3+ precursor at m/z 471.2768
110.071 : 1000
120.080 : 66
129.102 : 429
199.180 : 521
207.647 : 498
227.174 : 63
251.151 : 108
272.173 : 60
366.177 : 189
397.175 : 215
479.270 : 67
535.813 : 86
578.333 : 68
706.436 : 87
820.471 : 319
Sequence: LLDLHNKFRQK
Estimated confidence: 50%
Alternatives: ILDIHNKFRQK (50%)
I/L variants: identical fragment masses.
Annotated peaks (first sequence):
578.333 → y4
706.436 → y5
820.471 → y6
479.270 → y7++
535.813 → y8++
227.174 → b2
129.102 → y1-H2O
199.180 → a2
251.151 → LH internal
366.177 → DLH internal
110.071 → immonium H
120.080 → immonium F

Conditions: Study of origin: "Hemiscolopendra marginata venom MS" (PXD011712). Species: Hemiscolopendra marginata. Sample details: material: whole venom; treatment: spiked with E. coli protein standards. The enzyme used for digestion was trypsin. Spectra were acquired on Q Exactive.